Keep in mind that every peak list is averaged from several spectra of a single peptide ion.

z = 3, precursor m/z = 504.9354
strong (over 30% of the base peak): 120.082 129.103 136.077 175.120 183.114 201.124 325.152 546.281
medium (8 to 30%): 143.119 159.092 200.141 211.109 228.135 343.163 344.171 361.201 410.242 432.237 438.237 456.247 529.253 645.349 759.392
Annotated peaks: y1 175.120; y2 361.201; y3 432.237; y4 546.281; y5 645.349; y6 759.392; b3 343.163; b4 456.247; y2-NH3 344.171; y4-NH3 529.253; b2-H2O 211.109; b3-H2O 325.152; b4-H2O 438.237; a2 201.124; int. NL-CO 200.141; int. NL 228.135; W immonium 159.092
Top hit: EVNLLGQNVNAWR
Confidence: very strong
Not ruled out: -
Modified residues: none
Formula: C66H105N21O20
Calculated mass: 1511.7845 Da
Share of listed intensity explained: 72%
Backbone bonds with an ion: 8 of 12
Protein's organism: Escherichia coli
Stretches of unproven order: E1-N3, L5-Q7

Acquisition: Sample source (organism): Escherichia coli. The method of fragmentation was HCD.